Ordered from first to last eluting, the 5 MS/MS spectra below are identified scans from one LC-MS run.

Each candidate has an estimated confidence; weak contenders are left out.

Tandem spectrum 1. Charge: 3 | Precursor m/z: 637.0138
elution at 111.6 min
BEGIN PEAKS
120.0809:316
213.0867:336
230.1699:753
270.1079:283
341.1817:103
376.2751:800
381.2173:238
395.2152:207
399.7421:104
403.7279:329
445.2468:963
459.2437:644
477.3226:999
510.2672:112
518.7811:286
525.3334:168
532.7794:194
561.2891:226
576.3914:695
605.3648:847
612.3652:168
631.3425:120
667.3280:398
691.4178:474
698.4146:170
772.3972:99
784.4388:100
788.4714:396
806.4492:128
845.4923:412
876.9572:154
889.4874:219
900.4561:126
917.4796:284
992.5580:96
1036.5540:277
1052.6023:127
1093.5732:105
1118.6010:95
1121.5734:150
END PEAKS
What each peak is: Imm-F at 120.0809, int(PD) at 213.0867, tag ion at 230.1699, int(GPD) at 270.1079, y1 at 376.2751, b5^2+ at 395.2152, b6^2+ at 459.2437, y2 at 477.3226, b3-NH3 at 525.3334, b7^2+ at 532.7794, b8^2+ at 561.2891, y3 at 576.3914, b4-NH3 at 612.3652, p-NH3^3+ at 631.3425, b10^2+ at 667.3280, y4 at 691.4178, b5-NH3 at 772.3972, y5 at 788.4714, y6 at 845.4923, a6 at 889.4874, b6-NH3 at 900.4561, b6 at 917.4796, y7 at 992.5580, a8 at 1093.5732, b8 at 1121.5734
Best candidate: [TMT6plex]-RGVSC[Carbamidomethyl]QFGPDVTK[TMT6plex]
Conf.: high, 99%
Other possibilities: n/a
Mods: a TMT 6/10/11-plex tag on the N-terminus, carbamidomethylation on C5 and a TMT 6/10/11-plex tag on K13; Monoisotopic mass: 1908.0293 Da

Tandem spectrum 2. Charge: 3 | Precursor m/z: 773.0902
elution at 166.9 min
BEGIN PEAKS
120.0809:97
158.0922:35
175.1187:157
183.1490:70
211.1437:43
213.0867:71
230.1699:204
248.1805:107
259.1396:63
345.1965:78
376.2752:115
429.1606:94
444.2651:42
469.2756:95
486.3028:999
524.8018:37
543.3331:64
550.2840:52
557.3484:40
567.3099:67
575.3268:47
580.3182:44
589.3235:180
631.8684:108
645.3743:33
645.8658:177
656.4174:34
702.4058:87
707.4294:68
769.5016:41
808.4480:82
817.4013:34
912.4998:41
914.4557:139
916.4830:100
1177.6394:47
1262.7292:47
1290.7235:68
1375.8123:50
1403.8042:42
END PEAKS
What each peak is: Imm-F at 120.0809, y1-NH3 at 158.0922, y1 at 175.1187, int(LP-CO) at 183.1490, int(LP) at 211.1437, int(PD) at 213.0867, tag ion at 230.1699, y2-NH3 at 259.1396, b1 at 345.1965, int(PDTD) at 429.1606, b2 at 444.2651, y4-NH3 at 469.2756, y4 at 486.3028, b3 at 557.3484, b8-H2O^2+ at 580.3182, b8^2+ at 589.3235, b9^2+ at 645.8658, b10^2+ at 702.4058, b12^2+ at 808.4480, y7 at 817.4013, b6-NH3 at 912.4998, y8 at 914.4557, b14^2+ at 916.4830, b8 at 1177.6394, a9 at 1262.7292, b9 at 1290.7235, a10 at 1375.8123, b10 at 1403.8042
Best candidate: [TMT6plex]-DVLRESFTLLPDTDPLTR
Conf.: high, 99%
Other possibilities: n/a
Mods: a TMT 6/10/11-plex tag on the N-terminus; Monoisotopic mass: 2316.2528 Da

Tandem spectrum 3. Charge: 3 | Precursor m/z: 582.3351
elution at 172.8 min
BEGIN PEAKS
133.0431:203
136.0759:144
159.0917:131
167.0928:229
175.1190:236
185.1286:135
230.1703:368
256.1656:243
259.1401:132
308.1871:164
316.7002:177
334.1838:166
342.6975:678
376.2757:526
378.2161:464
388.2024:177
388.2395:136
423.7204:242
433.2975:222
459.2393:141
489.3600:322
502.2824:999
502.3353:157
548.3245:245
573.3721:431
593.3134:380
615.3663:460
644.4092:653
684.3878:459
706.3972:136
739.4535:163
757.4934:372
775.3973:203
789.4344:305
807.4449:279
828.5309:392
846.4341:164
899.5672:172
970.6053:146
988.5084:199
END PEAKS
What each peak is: Imm-C(cam) at 133.0431, y1 at 175.1190, int(AL) at 185.1286, tag ion at 230.1703, int(AAL) at 256.1656, y2-NH3 at 259.1401, b2 at 388.2395, b3 at 502.2824, y4 at 502.3353, y5 at 573.3721, b4 at 615.3663, y6 at 644.4092, y14-NH3^2+ at 706.3972, y7 at 757.4934, b5 at 775.3973, y8 at 828.5309, b6 at 846.4341, y9 at 899.5672, y10 at 970.6053, b8 at 988.5084
Best candidate: [TMT6plex]-SANLC[Carbamidomethyl]AAALAAILTR
Conf.: high, 99%
Other possibilities: n/a
Mods: a TMT 6/10/11-plex tag on the N-terminus and carbamidomethylation on C5; Monoisotopic mass: 1743.9868 Da

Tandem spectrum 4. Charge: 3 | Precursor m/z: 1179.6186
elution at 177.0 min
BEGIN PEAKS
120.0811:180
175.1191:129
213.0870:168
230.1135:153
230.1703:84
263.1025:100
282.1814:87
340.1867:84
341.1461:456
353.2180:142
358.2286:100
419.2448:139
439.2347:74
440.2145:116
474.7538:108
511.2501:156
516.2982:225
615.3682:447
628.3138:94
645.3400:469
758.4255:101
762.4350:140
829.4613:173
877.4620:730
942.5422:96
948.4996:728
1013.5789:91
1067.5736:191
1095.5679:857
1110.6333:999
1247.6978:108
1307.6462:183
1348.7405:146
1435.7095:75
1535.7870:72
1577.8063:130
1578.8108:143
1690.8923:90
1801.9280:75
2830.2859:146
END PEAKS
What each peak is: Imm-F at 120.0811, y1 at 175.1191, int(PD) at 213.0870, int(AGT) at 230.1135, tag ion at 230.1703, int(FD) at 263.1025, int(PAL) at 282.1814, int(IPE) at 340.1867, int(PDQ) at 341.1461, int(PALA) at 353.2180, b2 at 358.2286, y3 at 419.2448, int(PDQV) at 440.2145, int(PDQVA) at 511.2501, b4 at 516.2982, b5 at 615.3682, y5-NH3 at 628.3138, y5 at 645.3400, y6 at 758.4255, b6 at 762.4350, y7 at 829.4613, b7 at 877.4620, y8 at 942.5422, b8 at 948.4996, y9 at 1013.5789, a9 at 1067.5736, b9 at 1095.5679, y10 at 1110.6333, y11 at 1247.6978, b11 at 1307.6462, y12 at 1348.7405, b12 at 1435.7095, y14 at 1577.8063, y14 isotope at 1578.8108, y15 at 1690.8923, y16-NH3 at 1801.9280
Best candidate: [TMT6plex]-GAGTVFDAFPDQVAIQLNDTHPALAIPELMR
Conf.: high, 99%
Other possibilities: n/a
Mods: a TMT 6/10/11-plex tag on the N-terminus; Monoisotopic mass: 3535.8336 Da

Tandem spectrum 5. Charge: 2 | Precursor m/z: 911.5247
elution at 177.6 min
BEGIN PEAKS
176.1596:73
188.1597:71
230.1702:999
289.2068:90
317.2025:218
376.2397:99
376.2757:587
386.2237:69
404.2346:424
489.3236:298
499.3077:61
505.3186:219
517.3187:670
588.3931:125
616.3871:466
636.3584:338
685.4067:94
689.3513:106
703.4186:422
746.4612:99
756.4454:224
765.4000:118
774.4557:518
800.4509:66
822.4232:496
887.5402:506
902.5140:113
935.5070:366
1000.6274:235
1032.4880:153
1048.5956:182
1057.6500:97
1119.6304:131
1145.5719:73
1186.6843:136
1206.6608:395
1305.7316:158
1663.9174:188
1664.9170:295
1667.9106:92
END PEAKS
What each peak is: tag ion at 230.1702, a1 at 289.2068, b1 at 317.2025, a2 at 376.2397, y1 at 376.2757, b2-H2O at 386.2237, b2 at 404.2346, a3 at 489.3236, b3-H2O at 499.3077, y2 at 505.3186, b3 at 517.3187, a4 at 588.3931, b4 at 616.3871, y3 at 636.3584, b5-H2O at 685.4067, b5 at 703.4186, a6 at 746.4612, b6-H2O at 756.4454, y4 at 765.4000, b6 at 774.4557, y5 at 822.4232, b7 at 887.5402, p-H2O^2+ at 902.5140, y6 at 935.5070, b8 at 1000.6274, y7 at 1048.5956, b9 at 1057.6500, y8 at 1119.6304, b10 at 1186.6843, y9 at 1206.6608, y10 at 1305.7316
Best candidate: [TMT6plex]-SSLVSALLGEMEK[TMT6plex]
Conf.: high, 99%
Other possibilities: n/a
Mods: a TMT 6/10/11-plex tag on the N-terminus and a TMT 6/10/11-plex tag on K13; Monoisotopic mass: 1821.0323 Da

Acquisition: The sample comes from Homo sapiens. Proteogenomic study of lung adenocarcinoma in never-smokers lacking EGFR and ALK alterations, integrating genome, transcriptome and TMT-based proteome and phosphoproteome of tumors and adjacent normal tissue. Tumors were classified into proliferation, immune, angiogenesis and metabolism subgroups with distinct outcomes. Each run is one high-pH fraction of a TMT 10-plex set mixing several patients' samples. The sample: material: lung tissue; clinical group: never-smoker lung adenocarcinoma without EGFR or ALK alteration; extract: tryptic peptides, high-pH reversed-phase fraction, global proteome; fraction: 22. Proteins were digested with trypsin. MS instrument: Q Exactive | fragmentation: HCD.